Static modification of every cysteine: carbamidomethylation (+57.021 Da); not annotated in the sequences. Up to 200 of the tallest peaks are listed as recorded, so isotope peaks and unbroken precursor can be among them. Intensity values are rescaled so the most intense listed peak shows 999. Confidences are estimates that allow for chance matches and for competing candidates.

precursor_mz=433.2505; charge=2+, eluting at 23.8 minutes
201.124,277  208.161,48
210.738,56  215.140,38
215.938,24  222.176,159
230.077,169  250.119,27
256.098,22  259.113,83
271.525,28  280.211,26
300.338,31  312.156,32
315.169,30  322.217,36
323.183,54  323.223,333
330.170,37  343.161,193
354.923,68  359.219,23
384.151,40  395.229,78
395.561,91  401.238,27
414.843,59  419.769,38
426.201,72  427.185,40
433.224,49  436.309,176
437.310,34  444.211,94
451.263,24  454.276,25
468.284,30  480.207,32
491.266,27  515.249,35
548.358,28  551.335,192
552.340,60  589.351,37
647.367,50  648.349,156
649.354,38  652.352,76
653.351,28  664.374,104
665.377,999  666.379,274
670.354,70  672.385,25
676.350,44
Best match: SLNDITAK[+4.0251] - 99%
PTMs: a SILAC label on K8 | Chemical formula: C36H60[2H]4N10O14 | Theoretical neutral mass: 864.4855 Da | Matched intensity: 66% | Bond coverage: 5 of 7 | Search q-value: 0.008 | Species: Homo sapiens | Measured neutral mass: 864.486 Da | Order not shown by the fragments: S1-L2, A7-K8
Identified fragments:
mz,ion
222.176,y2
323.223,y3
436.309,y4
551.335,y5
665.377,y6
201.124,b2
315.169,b3
647.367,y6-18
648.349,y6-17
215.140,internal IT
230.077,internal ND
343.161,internal LND
444.211,internal NDIT
437.310,y4 isotope
552.340,y5 isotope
649.354,y6-17 isotope
666.379,y6 isotope

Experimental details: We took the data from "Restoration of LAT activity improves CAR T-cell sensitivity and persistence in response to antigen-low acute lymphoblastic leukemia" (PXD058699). Species: Homo sapiens. Recorded for this sample: strain: Jurkat (CD22BBz CAR clone) co-incubated with NALM6; material: cells; time: 15 min co-incubation; extract: phosphopeptides (TiO2 and Fe-NTA enrichment); fraction: high pH fraction 6. The proteins had been digested by trypsin. Instrument = Q Exactive HF-X; fragmentation = HCD.